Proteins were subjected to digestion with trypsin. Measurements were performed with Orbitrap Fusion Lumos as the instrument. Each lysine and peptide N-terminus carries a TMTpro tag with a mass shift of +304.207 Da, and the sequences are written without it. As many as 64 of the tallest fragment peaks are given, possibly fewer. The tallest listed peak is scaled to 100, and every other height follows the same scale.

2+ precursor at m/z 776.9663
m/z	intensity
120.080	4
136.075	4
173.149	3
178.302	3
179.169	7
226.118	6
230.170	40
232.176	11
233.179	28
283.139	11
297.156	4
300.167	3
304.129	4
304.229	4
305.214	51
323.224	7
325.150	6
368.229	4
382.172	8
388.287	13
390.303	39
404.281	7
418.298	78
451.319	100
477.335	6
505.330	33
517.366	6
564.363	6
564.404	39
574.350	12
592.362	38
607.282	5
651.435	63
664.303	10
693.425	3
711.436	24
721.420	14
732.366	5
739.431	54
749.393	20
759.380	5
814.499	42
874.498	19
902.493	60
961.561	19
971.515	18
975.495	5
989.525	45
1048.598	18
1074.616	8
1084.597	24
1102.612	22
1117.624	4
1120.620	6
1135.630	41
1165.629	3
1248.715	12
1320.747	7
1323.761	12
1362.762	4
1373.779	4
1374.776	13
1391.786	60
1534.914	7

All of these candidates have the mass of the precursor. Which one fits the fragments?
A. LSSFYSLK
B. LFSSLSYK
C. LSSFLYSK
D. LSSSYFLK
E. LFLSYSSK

A, peptide LSSFYSLK.

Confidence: 99%
Fragment ions: y1 at 451.319 | y2 at 564.404 | y3 at 651.435 | y4 at 814.499 | y5 at 961.561 | y6 at 1048.598 | y7 at 1135.630 | b1 at 418.298 | b2 at 505.330 | b3 at 592.362 | b4 at 739.431 | b5 at 902.493 | b6 at 989.525 | b7 at 1102.612 | y7-H2O at 1117.624 | b3-H2O at 574.350 | b4-H2O at 721.420 | b6-H2O at 971.515 | b7-H2O at 1084.597 | a1 at 390.303 | a2 at 477.335 | a3 at 564.363 | a4 at 711.436 | a5 at 874.498 | a7 at 1074.616 | imm F at 120.080 | imm Y at 136.075 | tag ion at 305.214